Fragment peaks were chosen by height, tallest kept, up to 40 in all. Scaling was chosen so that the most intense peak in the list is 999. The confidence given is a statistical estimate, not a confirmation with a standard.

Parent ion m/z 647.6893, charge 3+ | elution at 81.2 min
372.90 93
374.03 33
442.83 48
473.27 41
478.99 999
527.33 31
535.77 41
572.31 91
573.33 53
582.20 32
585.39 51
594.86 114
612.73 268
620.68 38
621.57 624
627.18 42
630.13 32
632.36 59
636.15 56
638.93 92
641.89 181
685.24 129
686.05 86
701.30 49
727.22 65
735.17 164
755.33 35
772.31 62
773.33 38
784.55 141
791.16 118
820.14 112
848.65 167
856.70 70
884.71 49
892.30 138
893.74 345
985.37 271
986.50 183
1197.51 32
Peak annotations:
b7(2+)	478.99
y10	985.37
y10+i	986.50
p-18(3+)	641.89
b15(2+)	848.65
b12(2+)	735.17
b13(2+)	784.55
b11(2+)	685.24
y16(2+)	791.16
b14(2+)	820.14
b5(2+)	372.90
y6	572.31
y8	772.31
b9(2+)	585.39
y7	701.30
y5	473.27
b8(2+)	535.77
y8+i	773.33
b10(2+)	620.68
y12	1197.51
Ranked matches:
* [+229.1629]-MAGVRPDNVAEVVAGAR	almost certain, 99%
Elemental formula: C79[13C]4H142N25[15N]O25S; Calculated mass: 1940.0465 Da; Protein match: Kelch repeat and BTB domain-containing protein 11 (Kbtbd11, Q8BNW9); Residues: 202-218; Precursor neutral mass: 1940.046 Da

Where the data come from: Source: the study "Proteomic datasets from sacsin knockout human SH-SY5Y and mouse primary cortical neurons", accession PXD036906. The sample analysed here came from Mus musculus. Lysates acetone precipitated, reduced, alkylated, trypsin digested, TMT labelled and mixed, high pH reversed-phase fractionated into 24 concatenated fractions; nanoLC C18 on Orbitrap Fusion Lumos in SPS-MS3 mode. Digestion was done with trypsin. MS2 fragmentation method: CID. Fragment tolerance: 0.5 m/z.